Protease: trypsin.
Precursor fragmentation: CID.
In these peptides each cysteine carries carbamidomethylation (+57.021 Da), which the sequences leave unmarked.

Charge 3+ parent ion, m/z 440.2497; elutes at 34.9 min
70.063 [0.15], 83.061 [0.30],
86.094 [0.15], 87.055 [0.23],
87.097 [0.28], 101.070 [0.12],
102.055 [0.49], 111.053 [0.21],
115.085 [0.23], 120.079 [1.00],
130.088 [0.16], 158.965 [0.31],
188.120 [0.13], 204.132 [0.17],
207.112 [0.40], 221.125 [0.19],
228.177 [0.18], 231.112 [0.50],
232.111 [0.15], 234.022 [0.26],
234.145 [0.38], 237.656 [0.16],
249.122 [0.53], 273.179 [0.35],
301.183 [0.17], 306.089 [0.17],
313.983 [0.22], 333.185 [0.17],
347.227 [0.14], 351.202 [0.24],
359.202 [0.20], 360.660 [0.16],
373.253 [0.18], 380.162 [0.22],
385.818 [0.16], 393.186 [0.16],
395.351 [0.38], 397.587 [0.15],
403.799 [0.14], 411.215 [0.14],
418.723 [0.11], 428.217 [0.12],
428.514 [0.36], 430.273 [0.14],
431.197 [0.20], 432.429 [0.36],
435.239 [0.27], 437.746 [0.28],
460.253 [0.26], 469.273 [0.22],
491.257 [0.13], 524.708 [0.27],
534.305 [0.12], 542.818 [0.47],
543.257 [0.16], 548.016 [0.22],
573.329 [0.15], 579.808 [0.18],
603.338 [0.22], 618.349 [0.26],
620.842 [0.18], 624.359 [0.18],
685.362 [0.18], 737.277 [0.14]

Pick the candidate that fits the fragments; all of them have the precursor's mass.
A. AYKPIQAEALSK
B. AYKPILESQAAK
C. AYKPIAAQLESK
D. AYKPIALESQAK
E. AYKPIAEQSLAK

Option A: AYKPIQAEALSK. In terms of matched b and y ions, the counts are 8 for A, 4 for B, 5 for C, 4 for D and 4 for E.

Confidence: 0.99
Peak annotations: 70.063 (immonium P); 86.094 (immonium L/I); 101.070 (immonium Q); 102.055 (immonium E); 130.088 (y1-NH3); 207.112 (a2); 234.145 (y2); 347.227 (y3); 351.202 (b6++); 460.253 (b4); 534.305 (b10-H2O++); 542.818 (y10++); 573.329 (b5); 618.349 (y6); 624.359 (y11++)